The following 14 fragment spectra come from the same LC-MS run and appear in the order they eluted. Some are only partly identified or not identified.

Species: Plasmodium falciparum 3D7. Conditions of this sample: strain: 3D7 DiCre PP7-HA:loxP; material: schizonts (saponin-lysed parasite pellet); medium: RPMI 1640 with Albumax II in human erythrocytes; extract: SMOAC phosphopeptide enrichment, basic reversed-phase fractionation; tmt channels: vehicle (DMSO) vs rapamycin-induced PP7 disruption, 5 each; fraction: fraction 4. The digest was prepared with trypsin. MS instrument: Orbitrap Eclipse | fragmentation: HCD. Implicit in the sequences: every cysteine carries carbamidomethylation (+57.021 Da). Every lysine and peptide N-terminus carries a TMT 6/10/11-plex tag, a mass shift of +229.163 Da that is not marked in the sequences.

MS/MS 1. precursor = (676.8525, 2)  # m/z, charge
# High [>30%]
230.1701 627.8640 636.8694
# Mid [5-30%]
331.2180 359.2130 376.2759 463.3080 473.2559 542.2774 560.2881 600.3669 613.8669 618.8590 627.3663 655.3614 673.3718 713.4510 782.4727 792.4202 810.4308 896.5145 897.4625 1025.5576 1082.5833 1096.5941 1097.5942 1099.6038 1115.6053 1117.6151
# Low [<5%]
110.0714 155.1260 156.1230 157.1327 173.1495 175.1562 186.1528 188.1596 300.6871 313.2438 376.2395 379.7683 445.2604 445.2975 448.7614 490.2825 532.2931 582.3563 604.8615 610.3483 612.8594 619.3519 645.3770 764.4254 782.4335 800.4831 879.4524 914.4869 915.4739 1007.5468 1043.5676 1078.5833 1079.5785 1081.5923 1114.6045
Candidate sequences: {"ENS(ph)LHSK": "99%"}
Theoretical neutral mass: 1351.6903 Da
Species: Plasmodium falciparum
Fragment matches:
110.0714	imm. H
230.1701	cleaved tag
331.2180	a1
359.2130	b1
376.2759	y1
445.2604	a2
445.2975	y2-18
448.7614	y6-98^2
463.3080	y2
473.2559	b2
542.2774	b3-98
582.3563	y3-18
600.3669	y3
627.8640	p-98^2
655.3614	b4-98
713.4510	y4
782.4727	y5-98
792.4202	b5-98
879.4524	b6-98
896.5145	y6-98

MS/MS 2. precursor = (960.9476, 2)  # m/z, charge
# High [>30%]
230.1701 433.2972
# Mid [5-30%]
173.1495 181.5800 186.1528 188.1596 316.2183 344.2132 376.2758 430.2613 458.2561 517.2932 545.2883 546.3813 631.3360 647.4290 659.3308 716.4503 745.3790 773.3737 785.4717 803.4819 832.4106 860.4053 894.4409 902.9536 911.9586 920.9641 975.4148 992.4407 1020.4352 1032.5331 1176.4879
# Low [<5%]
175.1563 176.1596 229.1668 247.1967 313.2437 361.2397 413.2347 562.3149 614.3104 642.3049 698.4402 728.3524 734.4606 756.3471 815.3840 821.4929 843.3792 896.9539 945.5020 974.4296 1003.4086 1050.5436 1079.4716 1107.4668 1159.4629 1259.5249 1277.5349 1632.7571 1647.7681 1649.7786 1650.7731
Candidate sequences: {"NNSNNSCSS(ph)TIGK": "80%", "NNSNNSCS(ph)STIGK": "15%"}
Same sequence; the site is what is uncertain.
Species: Plasmodium falciparum
Fragment matches (best match):
230.1701	cleaved tag
316.2183	a1
344.2132	b1
376.2758	y1
430.2613	a2
433.2972	y2
458.2561	b2
517.2932	a3
545.2883	b3
546.3813	y3
631.3360	a4
642.3049	b4-17
647.4290	y4
659.3308	b4
716.4503	y5-98
745.3790	a5
756.3471	b5-17
773.3737	b5
803.4819	y6-98
832.4106	a6
843.3792	b6-17
860.4053	b6
911.9586	p-98^2
992.4407	a7
1003.4086	b7-17
1020.4352	b7
1050.5436	y8-98
1079.4716	a8
1107.4668	b8
1176.4879	b9-98
1277.5349	b10-98

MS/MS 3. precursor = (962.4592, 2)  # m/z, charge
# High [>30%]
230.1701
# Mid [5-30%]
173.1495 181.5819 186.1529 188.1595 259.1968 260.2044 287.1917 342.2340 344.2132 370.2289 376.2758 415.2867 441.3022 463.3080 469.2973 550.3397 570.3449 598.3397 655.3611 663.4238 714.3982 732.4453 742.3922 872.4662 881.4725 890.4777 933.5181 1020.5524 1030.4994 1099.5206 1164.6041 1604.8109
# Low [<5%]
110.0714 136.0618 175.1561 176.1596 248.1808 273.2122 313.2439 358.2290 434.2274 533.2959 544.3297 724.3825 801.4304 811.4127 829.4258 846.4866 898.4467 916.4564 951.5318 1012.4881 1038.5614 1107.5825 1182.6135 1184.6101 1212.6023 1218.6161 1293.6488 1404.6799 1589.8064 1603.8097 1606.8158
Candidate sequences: {"GM(ox)VEGSSSNS(ph)LSSK": "90%"}
Theoretical neutral mass: 1922.9062 Da
Species: Plasmodium falciparum
Fragment matches:
230.1701	cleaved tag
259.1968	a1
287.1917	b1
370.2289	b2-64
376.2758	y1
434.2274	b2
463.3080	y2
469.2973	b3-64
533.2959	b3
550.3397	y3
598.3397	b4-64
655.3611	b5-64
663.4238	y4
732.4453	y5-98
742.3922	b6-64
829.4258	b7-64
846.4866	y6-98
916.4564	b8-64
933.5181	y7-98
1020.5524	y8-98
1030.4994	b9-64
1107.5825	y9-98
1164.6041	y10-98
1293.6488	y11-98

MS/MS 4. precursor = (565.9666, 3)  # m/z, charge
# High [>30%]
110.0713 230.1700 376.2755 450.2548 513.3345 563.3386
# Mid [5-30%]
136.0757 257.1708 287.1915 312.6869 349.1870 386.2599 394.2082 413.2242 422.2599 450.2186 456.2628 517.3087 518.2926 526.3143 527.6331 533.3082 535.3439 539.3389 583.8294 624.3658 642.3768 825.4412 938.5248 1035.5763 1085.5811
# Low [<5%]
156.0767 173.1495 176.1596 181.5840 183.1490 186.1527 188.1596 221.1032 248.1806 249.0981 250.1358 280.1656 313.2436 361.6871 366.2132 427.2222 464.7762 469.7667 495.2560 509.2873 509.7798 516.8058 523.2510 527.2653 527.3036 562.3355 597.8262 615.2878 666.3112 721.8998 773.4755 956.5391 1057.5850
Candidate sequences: {"GYIPLS(ph)NEHK": "99%"}
Theoretical neutral mass: 1694.8799 Da
Species: Plasmodium falciparum
Fragment matches:
110.0713	imm. H
136.0757	imm. Y
230.1700	cleaved tag
257.1708	y2^2
287.1915	b1
312.6869	y3-18^2
376.2755	y1
413.2242	y5-98^2
422.2599	a2
450.2548	b2
469.7667	y6-98^2
513.3345	y2
518.2926	y7-98^2
533.3082	p-98^3
535.3439	a3
563.3386	b3
624.3658	y3-18
642.3768	y3
773.4755	b5
825.4412	y5-98
938.5248	y6-98
956.5391	b7-98
1035.5763	y7-98
1085.5811	b8-98

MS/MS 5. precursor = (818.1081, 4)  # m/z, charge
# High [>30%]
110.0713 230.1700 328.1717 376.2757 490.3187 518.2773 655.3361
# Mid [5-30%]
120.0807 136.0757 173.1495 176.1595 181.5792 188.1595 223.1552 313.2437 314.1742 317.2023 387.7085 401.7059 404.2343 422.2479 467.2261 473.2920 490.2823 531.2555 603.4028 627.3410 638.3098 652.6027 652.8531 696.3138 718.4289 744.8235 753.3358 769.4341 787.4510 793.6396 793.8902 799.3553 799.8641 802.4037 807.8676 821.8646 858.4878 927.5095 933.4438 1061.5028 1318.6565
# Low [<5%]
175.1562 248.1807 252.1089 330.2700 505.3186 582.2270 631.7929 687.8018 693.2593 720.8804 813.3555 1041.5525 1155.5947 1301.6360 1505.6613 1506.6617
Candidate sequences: {"SSNHFMQSNENHIYNNS(ph)AS(ph)DINK": "70%", "SSNHFMQSNENHIY(ph)NNSAS(ph)DINK": "25%"}
Same sequence; the site is what is uncertain.
Species: Plasmodium falciparum
Fragment matches (best match):
110.0713	imm. H
120.0807	imm. F
136.0757	imm. Y
230.1700	cleaved tag
252.1089	int(NH)
317.2023	b1
328.1717	b4^2
376.2757	y1
401.7059	b5^2
404.2343	b2
467.2261	b6^2
473.2920	y2-17
490.2823	a3
490.3187	y2
518.2773	b3
531.2555	b7^2
603.4028	y3
627.3410	a4
631.7929	b9^2
638.3098	b4-17
655.3361	b4
687.8018	b10-17^2
696.3138	b10^2
718.4289	y4
744.8235	b11-17^2
753.3358	b11^2
787.4510	y5-98
802.4037	b5
813.3555	b12-17^2
821.8646	b12^2
858.4878	y6-98
933.4438	b6
1061.5028	b7
1505.6613	b11
1506.6617	b11 M+1

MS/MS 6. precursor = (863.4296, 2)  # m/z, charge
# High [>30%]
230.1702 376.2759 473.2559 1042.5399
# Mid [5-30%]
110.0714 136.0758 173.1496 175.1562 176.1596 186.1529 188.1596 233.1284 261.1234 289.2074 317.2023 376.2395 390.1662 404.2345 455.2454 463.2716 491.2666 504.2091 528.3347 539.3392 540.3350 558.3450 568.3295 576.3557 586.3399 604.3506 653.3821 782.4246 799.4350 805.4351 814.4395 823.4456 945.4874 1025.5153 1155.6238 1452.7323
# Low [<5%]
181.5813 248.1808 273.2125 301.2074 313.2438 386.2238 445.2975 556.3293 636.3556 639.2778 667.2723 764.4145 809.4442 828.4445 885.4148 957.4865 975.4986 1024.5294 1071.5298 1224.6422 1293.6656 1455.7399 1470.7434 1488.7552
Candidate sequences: {"SSS(ph)IPYENYK": "98%"}
Theoretical neutral mass: 1724.8428 Da
Species: Plasmodium falciparum
Fragment matches:
136.0758	imm. Y
230.1702	cleaved tag
233.1284	int(PY-28)
261.1234	int(PY)
289.2074	a1
317.2023	b1
376.2395	a2
376.2759	y1
386.2238	b2-18
390.1662	int(PYE)
404.2345	b2
504.2091	int(PYEN)
539.3392	y2
586.3399	b4-98
636.3556	y3-17
653.3821	y3
667.2723	int(PYENY)
764.4145	y4-18
782.4246	y4
814.4395	p-98^2
945.4874	y5
975.4986	b7-98
1024.5294	y6-18
1025.5153	y6-17
1042.5399	y6
1155.6238	y7
1224.6422	y8-98

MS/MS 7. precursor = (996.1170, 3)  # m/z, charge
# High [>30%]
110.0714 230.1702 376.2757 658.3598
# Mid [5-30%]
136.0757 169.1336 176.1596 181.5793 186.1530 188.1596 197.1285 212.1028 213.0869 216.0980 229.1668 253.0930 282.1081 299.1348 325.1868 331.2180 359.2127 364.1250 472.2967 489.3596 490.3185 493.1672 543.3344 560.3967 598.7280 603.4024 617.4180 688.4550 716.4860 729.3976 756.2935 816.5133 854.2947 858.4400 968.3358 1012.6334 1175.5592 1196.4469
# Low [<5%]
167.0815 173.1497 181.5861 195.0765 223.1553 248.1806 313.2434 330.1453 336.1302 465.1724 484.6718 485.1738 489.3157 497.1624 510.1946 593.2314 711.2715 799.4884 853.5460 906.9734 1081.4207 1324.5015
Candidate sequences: {"ELADAETTDTSDS(ph)EDEDHIINK": "35%", "ELADAETTDTS(ph)DSEDEDHIINK": "30%", "ELADAETTDT(ph)SDSEDEDHIINK": "20%"}
Same sequence; the site is what is uncertain.
Species: Plasmodium falciparum
Fragment matches (best match):
110.0714	imm. H
230.1702	cleaved tag
331.2180	a1
359.2127	b1
376.2757	y1
472.2967	b2
490.3185	y2
497.1624	int(DEDH)
543.3344	b3
603.4024	y3
658.3598	b4
716.4860	y4
729.3976	b5
853.5460	y5
858.4400	b6
1175.5592	b9

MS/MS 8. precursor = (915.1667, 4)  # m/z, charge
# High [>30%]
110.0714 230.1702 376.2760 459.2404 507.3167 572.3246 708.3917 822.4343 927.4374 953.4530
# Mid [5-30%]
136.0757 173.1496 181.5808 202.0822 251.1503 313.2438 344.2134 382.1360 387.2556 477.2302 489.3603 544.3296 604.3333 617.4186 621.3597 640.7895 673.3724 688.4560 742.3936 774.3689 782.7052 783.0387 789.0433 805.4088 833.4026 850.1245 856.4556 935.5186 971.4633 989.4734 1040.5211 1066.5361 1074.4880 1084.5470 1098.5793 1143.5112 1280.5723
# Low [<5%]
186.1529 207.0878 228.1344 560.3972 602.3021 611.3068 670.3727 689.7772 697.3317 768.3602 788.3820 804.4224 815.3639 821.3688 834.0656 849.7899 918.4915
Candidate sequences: {"NDITS(ph)NDIHS(ph)QKDDNEDYINSNMK": "95%"}
Theoretical neutral mass: 3656.6312 Da
Species: Plasmodium falciparum
Fragment matches:
110.0714	imm. H
136.0757	imm. Y
202.0822	int(NS)
228.1344	int(IN)
230.1702	cleaved tag
251.1503	int(IH)
344.2134	b1
376.2760	y1
382.1360	int(ITS(ph))
459.2404	b2
507.3167	y2
544.3296	a3
572.3246	b3
604.3333	y3-17
611.3068	b9-98^2
621.3597	y3
673.3724	b4
708.3917	y4
742.3936	b5-98
804.4224	y5-18
805.4088	y5-17
822.4343	y5
918.4915	y6-17
935.5186	y6
971.4633	b7-98
1084.5470	b8-98
1098.5793	y7

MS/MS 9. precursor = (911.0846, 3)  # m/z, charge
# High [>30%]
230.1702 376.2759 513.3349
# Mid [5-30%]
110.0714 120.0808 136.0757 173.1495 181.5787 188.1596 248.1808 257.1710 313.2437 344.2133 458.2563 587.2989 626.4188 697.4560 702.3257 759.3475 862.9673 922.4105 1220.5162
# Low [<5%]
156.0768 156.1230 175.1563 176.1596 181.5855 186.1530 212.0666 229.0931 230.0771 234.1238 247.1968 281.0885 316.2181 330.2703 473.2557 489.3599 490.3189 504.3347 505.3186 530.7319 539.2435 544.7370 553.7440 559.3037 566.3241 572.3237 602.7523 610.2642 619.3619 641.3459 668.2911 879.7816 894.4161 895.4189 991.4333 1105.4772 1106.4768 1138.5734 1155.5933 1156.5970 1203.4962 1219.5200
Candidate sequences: {"NNENGY(ph)SNNFLDDNNALHK": "45%", "NNENGYS(ph)NNFLDDNNALHK": "40%"}
Same sequence; the site is what is uncertain.
Species: Plasmodium falciparum
Fragment matches (best match):
110.0714	imm. H
120.0808	imm. F
136.0757	imm. Y
230.1702	cleaved tag
257.1710	y2^2
316.2181	a1
344.2133	b1
376.2759	y1
458.2563	b2
513.3349	y2
559.3037	a3
587.2989	b3
626.4188	y3
697.4560	y4
1138.5734	y8-17
1155.5933	y8
1156.5970	y8 M+1

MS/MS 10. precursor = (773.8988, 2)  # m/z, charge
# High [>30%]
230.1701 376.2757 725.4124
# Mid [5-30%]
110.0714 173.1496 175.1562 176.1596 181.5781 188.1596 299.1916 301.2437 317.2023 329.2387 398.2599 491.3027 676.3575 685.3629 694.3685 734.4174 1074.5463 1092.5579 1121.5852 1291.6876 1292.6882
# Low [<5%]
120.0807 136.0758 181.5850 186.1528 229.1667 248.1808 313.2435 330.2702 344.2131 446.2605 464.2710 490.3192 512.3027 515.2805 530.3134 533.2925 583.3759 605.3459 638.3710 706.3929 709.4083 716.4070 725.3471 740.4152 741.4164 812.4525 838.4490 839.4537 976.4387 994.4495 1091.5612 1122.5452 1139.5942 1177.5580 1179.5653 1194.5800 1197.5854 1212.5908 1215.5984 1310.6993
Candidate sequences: {"VS(ph)NVEAFDK": "99%"}
Theoretical neutral mass: 1545.7846 Da
Species: Plasmodium falciparum
Fragment matches:
120.0807	imm. F
230.1701	cleaved tag
301.2437	a1
329.2387	b1
376.2757	y1
398.2599	b2-98
491.3027	y2
512.3027	b3-98
638.3710	y3
709.4083	y4
740.4152	b5-98
838.4490	y5

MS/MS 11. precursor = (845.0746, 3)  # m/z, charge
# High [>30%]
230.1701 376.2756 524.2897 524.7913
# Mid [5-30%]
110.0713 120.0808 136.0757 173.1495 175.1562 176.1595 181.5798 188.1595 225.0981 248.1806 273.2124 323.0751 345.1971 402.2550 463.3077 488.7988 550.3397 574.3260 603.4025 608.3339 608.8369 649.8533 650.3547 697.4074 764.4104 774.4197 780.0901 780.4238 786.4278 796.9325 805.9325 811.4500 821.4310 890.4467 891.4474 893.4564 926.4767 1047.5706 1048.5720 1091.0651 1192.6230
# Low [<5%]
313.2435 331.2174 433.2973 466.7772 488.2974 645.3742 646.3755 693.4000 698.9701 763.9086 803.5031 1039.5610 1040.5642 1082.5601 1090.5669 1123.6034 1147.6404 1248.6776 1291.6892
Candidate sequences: {"TKDEDVS(ph)T(ph)LDNFSSK": "99%"}
Theoretical neutral mass: 2532.2006 Da
Species: Plasmodium falciparum
Fragment matches:
120.0808	imm. F
230.1701	cleaved tag
331.2174	b1
376.2756	y1
402.2550	b3^2
463.3077	y2
466.7772	b4^2
524.2897	b5^2
524.7913	b5^2 M+1
550.3397	y3
608.3339	b7-98^2
697.4074	y4
803.5031	b3
811.4500	y5
926.4767	y6
1039.5610	y7
1040.5642	y7 M+1
1047.5706	b5
1048.5720	b5 M+1

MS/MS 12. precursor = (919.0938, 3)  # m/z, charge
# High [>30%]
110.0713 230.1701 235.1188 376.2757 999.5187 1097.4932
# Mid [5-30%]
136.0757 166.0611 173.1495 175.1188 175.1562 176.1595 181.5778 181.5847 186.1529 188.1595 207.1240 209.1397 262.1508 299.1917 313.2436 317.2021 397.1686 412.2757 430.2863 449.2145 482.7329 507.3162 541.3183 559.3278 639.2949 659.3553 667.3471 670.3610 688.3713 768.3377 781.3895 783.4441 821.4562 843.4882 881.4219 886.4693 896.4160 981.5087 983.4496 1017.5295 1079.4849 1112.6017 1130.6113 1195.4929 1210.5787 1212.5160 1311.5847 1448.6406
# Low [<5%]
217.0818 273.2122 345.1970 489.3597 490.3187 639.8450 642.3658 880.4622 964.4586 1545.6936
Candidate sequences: {"S(ph)IEEITDLPHVDNSDNCMK": "99%"}
Theoretical neutral mass: 2754.2647 Da
Species: Plasmodium falciparum
Fragment matches:
110.0713	imm. H
207.1240	int(PH-28)
217.0818	int(TD)
230.1701	cleaved tag
235.1188	int(PH)
376.2757	y1
397.1686	b1
412.2757	b2-98
449.2145	int(PHVD)
507.3162	y2
541.3183	b3-98
639.2949	b3
667.3471	y3
670.3610	b4-98
768.3377	b4
781.3895	y4
783.4441	b5-98
881.4219	b5
896.4160	y5
964.4586	b6-18
983.4496	y6
999.5187	b7-98
1079.4849	b7-18
1097.4932	b7
1112.6017	b8-98
1195.4929	y8-17
1210.5787	b8
1212.5160	y8
1311.5847	y9
1448.6406	y10
1545.6936	y11

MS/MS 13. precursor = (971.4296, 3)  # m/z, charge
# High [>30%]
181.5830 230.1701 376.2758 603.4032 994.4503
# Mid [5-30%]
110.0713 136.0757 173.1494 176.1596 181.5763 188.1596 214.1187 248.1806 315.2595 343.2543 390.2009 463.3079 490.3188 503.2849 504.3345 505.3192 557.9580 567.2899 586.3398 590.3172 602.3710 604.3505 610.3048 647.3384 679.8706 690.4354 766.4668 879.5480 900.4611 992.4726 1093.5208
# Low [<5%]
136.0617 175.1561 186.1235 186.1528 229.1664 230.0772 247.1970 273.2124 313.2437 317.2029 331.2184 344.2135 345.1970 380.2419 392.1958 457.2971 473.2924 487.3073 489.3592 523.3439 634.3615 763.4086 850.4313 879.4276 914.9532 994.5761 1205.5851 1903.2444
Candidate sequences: {"CLSGYS(ph)DVAS(ph)NNM(ox)NDLYINK": "99%"}
Theoretical neutral mass: 2911.2576 Da
Species: Plasmodium falciparum
Fragment matches:
136.0757	imm. Y
230.1701	cleaved tag
376.2758	y1
390.2009	b1
473.2924	y2-17
490.3188	y2
503.2849	b2
590.3172	b3
603.4032	y3
647.3384	b4
766.4668	y4
879.4276	b6-98
879.5480	y5
994.4503	b7-98
994.5761	y6
1093.5208	b8-98

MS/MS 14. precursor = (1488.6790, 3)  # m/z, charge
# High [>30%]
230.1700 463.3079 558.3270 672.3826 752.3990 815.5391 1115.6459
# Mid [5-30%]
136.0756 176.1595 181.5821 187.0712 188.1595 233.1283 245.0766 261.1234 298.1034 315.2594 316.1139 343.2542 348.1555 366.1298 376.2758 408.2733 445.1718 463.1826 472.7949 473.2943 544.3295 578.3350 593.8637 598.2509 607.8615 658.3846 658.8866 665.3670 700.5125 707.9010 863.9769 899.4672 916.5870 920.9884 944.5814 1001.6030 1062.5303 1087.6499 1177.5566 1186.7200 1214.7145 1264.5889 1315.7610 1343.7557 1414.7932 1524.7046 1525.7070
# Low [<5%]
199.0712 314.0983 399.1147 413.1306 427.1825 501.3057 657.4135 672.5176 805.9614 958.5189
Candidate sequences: {"LKDEGNVEALT(ph)DDGEEGSINEADPYSDYFSSDSK": "95%"}
Theoretical neutral mass: 4463.0310 Da
Species: Plasmodium falciparum
Fragment matches:
136.0756	imm. Y
187.0712	int(EG)
230.1700	cleaved tag
233.1283	int(PY-28)
245.0766	int(DE)
261.1234	int(PY)
298.1034	int(GEE-18)
315.2594	a1
316.1139	int(GEE)
343.2542	b1
348.1555	int(PYS)
366.1298	int(YSD)
376.2758	y1
408.2733	b3^2
463.1826	int(DPYS)
463.3079	y2
472.7949	b4^2
473.2943	int(KD)
501.3057	b5^2
558.3270	b6^2
578.3350	y3
607.8615	b7^2
665.3670	y4
672.3826	b8^2
672.5176	a2
700.5125	b2
707.9010	b9^2
752.3990	y5
805.9614	b11-98^2
815.5391	b3
899.4672	y6
916.5870	a4
920.9884	b13-98^2
944.5814	b4
1001.6030	b5
1062.5303	y7
1087.6499	a6
1115.6459	b6
1177.5566	y8
1186.7200	a7
1214.7145	b7
1264.5889	y9
1315.7610	a8
1343.7557	b8
1414.7932	b9
1524.7046	y11
1525.7070	y11 M+1